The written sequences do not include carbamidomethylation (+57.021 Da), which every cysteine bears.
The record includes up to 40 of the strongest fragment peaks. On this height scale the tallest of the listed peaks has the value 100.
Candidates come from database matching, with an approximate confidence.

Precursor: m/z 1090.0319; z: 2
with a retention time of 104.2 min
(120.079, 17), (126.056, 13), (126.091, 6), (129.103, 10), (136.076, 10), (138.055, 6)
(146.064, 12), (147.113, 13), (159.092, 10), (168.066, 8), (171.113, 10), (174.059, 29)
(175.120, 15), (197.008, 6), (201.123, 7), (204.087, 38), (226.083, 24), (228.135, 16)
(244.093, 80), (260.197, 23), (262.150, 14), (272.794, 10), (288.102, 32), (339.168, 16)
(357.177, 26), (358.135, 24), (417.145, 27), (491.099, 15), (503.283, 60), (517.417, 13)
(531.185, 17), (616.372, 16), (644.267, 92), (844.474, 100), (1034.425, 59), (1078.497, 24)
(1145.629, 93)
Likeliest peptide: [Acetyl]-MNENLENFSTIDLLNELK
Certainty: 0.99
Lower-ranked matches: none found
Mods: acetylation on the N-terminus; Chemical formula: C94H151N23O34S; Monoisotopic mass: 2178.0515 Da; Error: -1.0 ppm; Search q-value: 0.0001; From protein: Adenylate kinase 1 (AK1, Q8IJV6); Location: 1-18; Organism: Plasmodium falciparum; Observed mass: 2178.049 Da; Order not fixed by the main ion series: E6-F8, S9-I11, D12-L13, N15-E16
Identified fragments: 120.079 -> Imm-F, 129.103 -> y1-18, 146.064 -> a1, 147.113 -> y1, 174.059 -> b1, 226.083 -> internal-NE-18, 228.135 -> internal-NL, 244.093 -> internal-NE, 260.197 -> y2, 288.102 -> b2, 339.168 -> internal-ENL-18, 357.177 -> internal-ENL, 358.135 -> internal-NEN, 417.145 -> b3, 503.283 -> y4, 531.185 -> b4, 616.372 -> y5, 644.267 -> b5, 844.474 -> y7, 1034.425 -> b8, 1145.629 -> y10

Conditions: Source species: Plasmodium falciparum 3D7. Sample details: strain: 3D7; material: schizont-stage parasites (saponin-lysed infected erythrocytes); treatment: vehicle (DMSO); time: 11 hours labelling, 34 to 45 hours post-invasion; medium: RPMI 1640 with Albumax II; extract: YnMyr-labelled proteins, neutravidin enriched. Peptides were produced with trypsin as the protease. Run on Q Exactive.